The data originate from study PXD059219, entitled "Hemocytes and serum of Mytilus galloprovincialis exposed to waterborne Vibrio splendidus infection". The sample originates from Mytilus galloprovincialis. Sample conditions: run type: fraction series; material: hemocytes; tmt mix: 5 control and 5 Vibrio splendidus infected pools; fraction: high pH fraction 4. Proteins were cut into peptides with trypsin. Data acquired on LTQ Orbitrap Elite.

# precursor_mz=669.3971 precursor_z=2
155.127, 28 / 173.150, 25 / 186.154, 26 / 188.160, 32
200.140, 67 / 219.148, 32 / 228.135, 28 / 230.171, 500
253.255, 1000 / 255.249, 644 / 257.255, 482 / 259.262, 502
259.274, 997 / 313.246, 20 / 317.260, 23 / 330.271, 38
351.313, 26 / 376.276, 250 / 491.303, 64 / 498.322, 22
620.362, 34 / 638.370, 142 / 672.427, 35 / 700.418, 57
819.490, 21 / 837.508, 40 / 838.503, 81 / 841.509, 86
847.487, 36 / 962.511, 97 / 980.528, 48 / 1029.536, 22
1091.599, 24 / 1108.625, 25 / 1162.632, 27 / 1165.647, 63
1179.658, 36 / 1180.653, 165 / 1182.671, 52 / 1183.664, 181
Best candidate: NLDK[+229.1629]FDK[+229.1629] 80%; alternatively anything else 20%
Observed mass: 1336.780 Da
Marked peaks:
155.127, 28 (?) / 173.150, 25 (?) / 186.154, 26 (?) / 188.160, 32 (?)
200.140, 67 (a2) / 219.148, 32 (?) / 228.135, 28 (b2) / 230.171, 500 (intact tag)
253.255, 1000 (?) / 255.249, 644 (?) / 257.255, 482 (?) / 259.262, 502 (?)
259.274, 997 (?) / 313.246, 20 (?) / 317.260, 23 (?) / 330.271, 38 (?)
351.313, 26 (?) / 376.276, 250 (y1) / 491.303, 64 (y2) / 498.322, 22 (y4^2)
620.362, 34 (y3-H2O) / 638.370, 142 (y3) / 672.427, 35 (a4) / 700.418, 57 (b4)
819.490, 21 (a5) / 837.508, 40 (?) / 838.503, 81 (?) / 841.509, 86 (?)
847.487, 36 (b5) / 962.511, 97 (b6) / 980.528, 48 (?) / 1029.536, 22 (?)
1091.599, 24 (?) / 1108.625, 25 (?) / 1162.632, 27 (?) / 1165.647, 63 (?)
1179.658, 36 (?) / 1180.653, 165 (?) / 1182.671, 52 (?) / 1183.664, 181 (?)